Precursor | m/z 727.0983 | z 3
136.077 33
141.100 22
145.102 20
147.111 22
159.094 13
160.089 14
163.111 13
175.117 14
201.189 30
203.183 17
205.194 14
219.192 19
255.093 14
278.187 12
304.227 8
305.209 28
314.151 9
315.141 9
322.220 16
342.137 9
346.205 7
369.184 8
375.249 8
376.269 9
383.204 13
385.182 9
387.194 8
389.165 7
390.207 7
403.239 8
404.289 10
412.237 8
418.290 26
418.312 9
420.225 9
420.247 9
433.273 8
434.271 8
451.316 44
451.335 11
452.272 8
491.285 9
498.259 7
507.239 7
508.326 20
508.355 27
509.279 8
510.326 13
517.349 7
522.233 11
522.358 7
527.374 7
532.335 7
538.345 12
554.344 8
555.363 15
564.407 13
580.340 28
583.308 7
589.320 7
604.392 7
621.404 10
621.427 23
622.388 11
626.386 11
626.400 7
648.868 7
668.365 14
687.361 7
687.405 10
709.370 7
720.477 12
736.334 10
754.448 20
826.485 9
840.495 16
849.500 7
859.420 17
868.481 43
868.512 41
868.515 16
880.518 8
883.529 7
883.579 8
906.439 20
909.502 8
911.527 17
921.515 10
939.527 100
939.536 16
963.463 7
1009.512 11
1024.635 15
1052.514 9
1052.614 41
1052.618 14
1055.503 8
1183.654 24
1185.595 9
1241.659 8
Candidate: [iTRAQ8plex]-LHAQNAIMLYVLGK[iTRAQ8plex]
Assignment confidence: 0.98
Chemical formula: C86[13C]14H167N25[15N]2O24S; Monoisotopic mass: 2178.2808 Da; Mass error: -3.6 ppm; Intensity explained: 27%; Backbone bonds with an ion: 11 of 13; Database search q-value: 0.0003; Protein match: ornithine carbamoyltransferase (Ahy_B06g086135, A0A444YWV9); Organism: Arachis hypogaea; Observed mass: 2178.273 Da; Order taken from the database: Y10-V11, L12-G13
Identified fragments:
451.316  y1
621.427  y3
418.290  b1
555.363  b2
626.386  b3
754.448  b4
868.481  b5
939.536  b6
1052.614  b7
1183.654  b8
648.868  b9++
604.392  y3-NH3
921.515  b6-H2O
840.495  a5
911.527  a6
385.182  int AQNA
136.077  imm. Y
305.209  intact tag

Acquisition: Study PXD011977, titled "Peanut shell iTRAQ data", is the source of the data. The sample under study is from Arachis hypogaea. Experimental condition: run type: fraction series; material: shell; extract: high-pH reversed-phase peptide fraction; itraq channels: mixed treatment conditions. The sample was digested using trypsin. Mass spectrometer used: TripleTOF 5600.